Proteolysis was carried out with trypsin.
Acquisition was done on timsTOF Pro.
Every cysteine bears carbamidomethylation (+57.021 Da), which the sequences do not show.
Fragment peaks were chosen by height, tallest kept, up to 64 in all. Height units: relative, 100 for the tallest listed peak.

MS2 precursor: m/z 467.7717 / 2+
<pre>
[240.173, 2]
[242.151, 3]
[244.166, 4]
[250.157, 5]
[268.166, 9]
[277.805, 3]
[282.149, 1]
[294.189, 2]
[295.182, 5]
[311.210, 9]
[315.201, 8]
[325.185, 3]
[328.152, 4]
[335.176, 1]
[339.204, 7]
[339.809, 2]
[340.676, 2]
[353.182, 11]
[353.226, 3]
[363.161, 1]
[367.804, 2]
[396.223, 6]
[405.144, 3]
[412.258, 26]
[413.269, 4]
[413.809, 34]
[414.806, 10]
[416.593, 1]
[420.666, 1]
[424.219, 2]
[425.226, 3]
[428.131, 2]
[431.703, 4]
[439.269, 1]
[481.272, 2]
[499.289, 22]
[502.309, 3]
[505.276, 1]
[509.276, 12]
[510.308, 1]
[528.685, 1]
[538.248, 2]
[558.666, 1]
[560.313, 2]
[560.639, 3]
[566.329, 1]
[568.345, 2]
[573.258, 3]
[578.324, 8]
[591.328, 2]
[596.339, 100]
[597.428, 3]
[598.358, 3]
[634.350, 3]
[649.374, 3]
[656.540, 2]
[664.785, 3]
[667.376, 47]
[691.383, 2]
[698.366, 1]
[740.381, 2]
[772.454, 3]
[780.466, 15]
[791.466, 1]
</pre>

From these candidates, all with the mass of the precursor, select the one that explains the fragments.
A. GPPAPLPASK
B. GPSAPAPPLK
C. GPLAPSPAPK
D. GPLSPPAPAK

C, i.e. GPLAPSPAPK.

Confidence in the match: 0.99
Peaks accounted for: a3 240.17, y2 244.17, b3-H2O 250.16, b3 268.17, a4 311.21, y3 315.20, y7-H2O^2+ 325.19, b4 339.20, internal APSP 353.18, y4 412.26, y9^2+ 439.27, y5-H2O 481.27, y5 499.29, b6-H2O 505.28, y6-H2O 578.32, y6 596.34, y7-H2O 649.37, y7 667.38, b8 691.38, y8 780.47